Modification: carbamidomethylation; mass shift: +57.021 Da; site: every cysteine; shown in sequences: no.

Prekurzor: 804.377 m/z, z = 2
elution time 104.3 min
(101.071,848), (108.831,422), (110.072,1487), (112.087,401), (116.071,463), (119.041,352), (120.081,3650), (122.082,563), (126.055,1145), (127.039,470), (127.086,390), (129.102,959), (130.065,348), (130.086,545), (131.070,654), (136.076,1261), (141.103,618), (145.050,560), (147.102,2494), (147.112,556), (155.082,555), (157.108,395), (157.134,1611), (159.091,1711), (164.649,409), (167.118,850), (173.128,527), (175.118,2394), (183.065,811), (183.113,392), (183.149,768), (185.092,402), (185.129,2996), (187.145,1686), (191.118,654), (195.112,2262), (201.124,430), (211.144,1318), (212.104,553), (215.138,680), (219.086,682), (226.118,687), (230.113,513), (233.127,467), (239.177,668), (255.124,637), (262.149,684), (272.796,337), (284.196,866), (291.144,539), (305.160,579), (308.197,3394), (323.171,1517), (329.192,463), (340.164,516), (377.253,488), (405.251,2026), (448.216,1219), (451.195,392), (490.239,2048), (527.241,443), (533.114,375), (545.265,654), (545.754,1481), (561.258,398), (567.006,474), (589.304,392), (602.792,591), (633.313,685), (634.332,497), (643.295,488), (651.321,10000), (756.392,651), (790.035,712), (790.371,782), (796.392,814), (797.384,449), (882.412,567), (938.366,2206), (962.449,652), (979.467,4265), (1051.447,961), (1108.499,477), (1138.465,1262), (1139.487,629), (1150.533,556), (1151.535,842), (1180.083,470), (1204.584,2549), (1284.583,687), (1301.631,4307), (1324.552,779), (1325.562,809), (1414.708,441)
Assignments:
185.129,b2
175.118,y1
938.366,y9
159.091,imm W
157.134,a2
1138.465,y11
448.216,y4
1051.447,y10
284.196,b3
167.118,b2-H2O
1325.562,y12 13C
1324.552,y12
262.149,y2
112.087,imm R-NH3
157.108,y1-H2O
Best hit: ALVWSLGCTGDGESR - 99%
Modified residues: only the fixed ones
Formula: C67H106N20O24S
Calculated monoisotopic mass: 1606.7410 Da
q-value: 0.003
Source protein: AAA+ ATPase domain-containing protein (CHLRE_16g685450v5, A0A2K3CUR8)
Location: 2007-2021

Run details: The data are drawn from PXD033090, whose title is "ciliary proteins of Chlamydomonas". The sample is from Chlamydomonas reinhardtii. The sample: strain: 21gr (CC-1690, mt+); genotype: wild type; material: cilia. The proteins were cleaved with trypsin. The fragmentation method was HCD, and the measurements were made on Q Exactive HF.